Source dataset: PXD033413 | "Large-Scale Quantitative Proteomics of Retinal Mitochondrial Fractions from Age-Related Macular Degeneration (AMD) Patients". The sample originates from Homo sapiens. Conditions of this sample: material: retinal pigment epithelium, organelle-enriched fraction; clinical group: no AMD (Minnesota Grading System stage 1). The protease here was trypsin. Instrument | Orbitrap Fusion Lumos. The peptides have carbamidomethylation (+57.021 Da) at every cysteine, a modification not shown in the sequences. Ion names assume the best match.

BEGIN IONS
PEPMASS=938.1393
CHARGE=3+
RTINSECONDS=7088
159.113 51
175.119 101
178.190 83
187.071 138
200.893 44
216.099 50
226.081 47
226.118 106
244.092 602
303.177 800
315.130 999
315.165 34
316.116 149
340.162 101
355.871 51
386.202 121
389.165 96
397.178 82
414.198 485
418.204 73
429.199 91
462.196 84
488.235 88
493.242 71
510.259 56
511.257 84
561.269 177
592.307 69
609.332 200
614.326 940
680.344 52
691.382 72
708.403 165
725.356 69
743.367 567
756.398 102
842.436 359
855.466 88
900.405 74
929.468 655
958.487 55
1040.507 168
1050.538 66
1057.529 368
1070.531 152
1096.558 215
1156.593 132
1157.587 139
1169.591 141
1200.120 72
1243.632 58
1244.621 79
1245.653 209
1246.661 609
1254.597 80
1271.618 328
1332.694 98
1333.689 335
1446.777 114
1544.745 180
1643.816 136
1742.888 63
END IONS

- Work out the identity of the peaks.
  y1 = 175.12; a2 = 216.10; b2-H2O = 226.08; int PQ = 226.12; b2 = 244.09; y2 = 303.18; b3 = 315.13; int VQS = 315.17; int PQN = 340.16; a4 = 386.20; int SSVD = 389.17; b4 = 414.20; y3 = 418.20; b5 = 561.27; int PQNGLV = 609.33; y5 = 614.33; y6-H2O = 725.36; y6 = 743.37; y7 = 842.44; y8 = 929.47; y9-NH3 = 1040.51; y9 = 1057.53; b10 = 1070.53; y10 = 1156.59; y10 13C = 1157.59; b11 = 1169.59; y22 2+ = 1200.12; y11-NH3 = 1254.60; y11 = 1271.62; y14 = 1544.75; y15 = 1643.82; y16 = 1742.89

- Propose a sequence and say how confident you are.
  DQAVFPQNGLVVSSVDVQSVEPVDQR
Confidence: 99%
Likely also present: GEELLSPLNLEQAAYAR/2 at m/z 937.48, with b2 = 187.07; b3 = 316.12; b4 = 429.20; y11 = 1245.65; y12 = 1332.69